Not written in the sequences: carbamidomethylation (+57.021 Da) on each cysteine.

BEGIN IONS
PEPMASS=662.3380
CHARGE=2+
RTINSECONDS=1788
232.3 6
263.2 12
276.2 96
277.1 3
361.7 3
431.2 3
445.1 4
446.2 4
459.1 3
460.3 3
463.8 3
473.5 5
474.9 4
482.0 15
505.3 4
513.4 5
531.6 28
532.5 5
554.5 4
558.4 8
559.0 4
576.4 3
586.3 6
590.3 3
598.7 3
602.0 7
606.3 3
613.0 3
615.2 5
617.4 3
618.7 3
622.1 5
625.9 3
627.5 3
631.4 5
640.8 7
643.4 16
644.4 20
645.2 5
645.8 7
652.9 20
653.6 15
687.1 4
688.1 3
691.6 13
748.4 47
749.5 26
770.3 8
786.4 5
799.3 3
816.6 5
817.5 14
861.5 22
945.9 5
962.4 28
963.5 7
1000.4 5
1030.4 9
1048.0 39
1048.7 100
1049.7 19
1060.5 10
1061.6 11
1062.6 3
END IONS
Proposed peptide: VYVTLGHYDTR (prob. 99%)
Mass error: -0.3 ppm
Share of listed intensity explained: 62%
Cleavages seen: 7 of 10
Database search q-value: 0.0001
Order taken from the database: V1-Y2, Y8-D9, T10-R11
Marked peaks:
- b2, 263.2
- y2, 276.2
- y8++, 482.0
- y9++, 531.6
- b5-H2O, 558.4
- b5, 576.4
- precursor-H2O++, 653.6
- y5, 691.6
- y6, 748.4
- y6 iso1, 749.5
- b7, 770.3
- y7, 861.5
- y8, 962.4
- y8 iso1, 963.5
- b9-H2O, 1030.4
- b9, 1048.7
- b9 iso1, 1049.7
- y9, 1061.6
- y9 iso1, 1062.6

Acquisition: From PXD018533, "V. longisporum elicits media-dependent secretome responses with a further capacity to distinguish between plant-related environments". Taxon: Verticillium longisporum. The sample was digested using trypsin. Acquisition: CID on LTQ Orbitrap Velos. Fragment m/z values are accurate only to about 0.5.